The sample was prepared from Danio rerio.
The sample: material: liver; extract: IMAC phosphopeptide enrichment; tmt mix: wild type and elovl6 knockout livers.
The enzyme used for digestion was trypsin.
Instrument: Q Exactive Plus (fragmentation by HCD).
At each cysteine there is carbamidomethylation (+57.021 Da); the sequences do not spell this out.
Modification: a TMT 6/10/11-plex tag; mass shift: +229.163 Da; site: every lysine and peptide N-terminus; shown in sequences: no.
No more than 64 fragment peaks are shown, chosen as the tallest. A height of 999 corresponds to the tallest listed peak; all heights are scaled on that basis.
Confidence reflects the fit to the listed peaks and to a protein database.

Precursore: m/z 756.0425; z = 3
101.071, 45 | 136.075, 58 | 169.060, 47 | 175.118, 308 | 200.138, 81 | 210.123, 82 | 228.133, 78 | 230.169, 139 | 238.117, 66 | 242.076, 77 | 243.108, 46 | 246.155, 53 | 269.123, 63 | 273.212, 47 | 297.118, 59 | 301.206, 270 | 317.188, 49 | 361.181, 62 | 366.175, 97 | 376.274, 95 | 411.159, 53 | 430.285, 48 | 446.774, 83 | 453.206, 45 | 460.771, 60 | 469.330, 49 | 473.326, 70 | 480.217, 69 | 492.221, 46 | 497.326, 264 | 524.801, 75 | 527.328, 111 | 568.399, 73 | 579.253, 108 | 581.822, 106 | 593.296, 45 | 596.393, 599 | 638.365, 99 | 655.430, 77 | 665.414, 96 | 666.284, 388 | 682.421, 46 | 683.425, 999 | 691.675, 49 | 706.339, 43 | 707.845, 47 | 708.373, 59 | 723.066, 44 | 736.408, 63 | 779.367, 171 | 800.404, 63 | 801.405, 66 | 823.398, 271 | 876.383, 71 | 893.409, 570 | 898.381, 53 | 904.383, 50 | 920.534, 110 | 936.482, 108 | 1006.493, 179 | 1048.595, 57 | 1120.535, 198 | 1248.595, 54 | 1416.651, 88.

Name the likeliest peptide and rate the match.
APVVSPS(+79.97)AQNINISSMADR
Confidence in the match: 95%

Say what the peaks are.
b5 (683.425), b4 (596.393), y8 (893.409), y6 (666.284), y1 (175.118), b1 (301.206), b3 (497.326), y10 (1120.535), y9 (1006.493), y7 (779.367), intact tag (230.169), b8-H3PO4 (920.534), y5 (579.253), b5-H2O (665.414), int. NI-CO (200.138), int. NI (228.133), a5 (655.430), a4 (568.399), y8-NH3 (876.383), y3 (361.181), b9-H3PO4 (1048.595), y11 (1248.595), a3 (469.330), a1 (273.212), y4 (492.221), int. QN (243.108), imm(Q) (101.071)